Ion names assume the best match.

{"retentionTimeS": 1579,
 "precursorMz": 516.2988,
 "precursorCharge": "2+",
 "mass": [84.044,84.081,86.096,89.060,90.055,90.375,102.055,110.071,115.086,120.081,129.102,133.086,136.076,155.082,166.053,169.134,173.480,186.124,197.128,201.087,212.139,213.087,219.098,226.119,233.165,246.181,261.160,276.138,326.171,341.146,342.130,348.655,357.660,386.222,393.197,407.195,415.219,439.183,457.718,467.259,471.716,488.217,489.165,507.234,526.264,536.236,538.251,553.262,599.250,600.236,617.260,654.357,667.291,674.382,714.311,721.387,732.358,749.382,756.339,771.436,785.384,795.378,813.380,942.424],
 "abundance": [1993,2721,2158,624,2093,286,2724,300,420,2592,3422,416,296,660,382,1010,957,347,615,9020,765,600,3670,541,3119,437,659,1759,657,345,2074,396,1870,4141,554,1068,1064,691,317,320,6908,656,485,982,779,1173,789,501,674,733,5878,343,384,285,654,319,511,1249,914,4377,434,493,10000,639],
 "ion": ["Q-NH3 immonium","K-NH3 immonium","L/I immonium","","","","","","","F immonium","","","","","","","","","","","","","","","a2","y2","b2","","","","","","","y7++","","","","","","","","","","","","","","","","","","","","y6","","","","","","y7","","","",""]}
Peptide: FIPQDGKKV (good)
Molecular formula: C48H78N12O13 | Calculated monoisotopic mass: 1030.5811 Da | Bonds covered: 3 of 8 | Source protein: Cysteine--tRNA ligase, cytoplasmic (CARS1, P49589) | Location: 42-50 | Precursor neutral mass: 1030.583 Da | Order taken from the database: F1-I2, Q4-K7, K8-V9
Likely also present: KM[+15.9949]PDEPVEA/2 at m/z 516.24, with y1 90.06, y2 219.10, b2 276.14, y4 415.22, b4 488.22, b5 617.26, b6 714.31, y7 756.34, b7 813.38, b8 942.42

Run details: The sample material stems from Homo sapiens. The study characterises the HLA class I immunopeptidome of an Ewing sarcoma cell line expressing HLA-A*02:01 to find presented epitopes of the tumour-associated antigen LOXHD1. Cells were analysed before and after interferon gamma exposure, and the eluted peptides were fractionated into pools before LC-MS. Experimental condition: run type: fraction series; strain: SK-N-MC expressing HLA-A*02:01; material: cells; health: Ewing sarcoma; treatment: interferon gamma; dose: 100 IU/mL; time: 24 h; extract: HLA class I peptides (bb7.2 immunoprecipitation); fraction: 2. Data were acquired on peptides that had not been treated with a protease. The peptide ions were fragmented by HCD; the mass spectrometer was Orbitrap Fusion.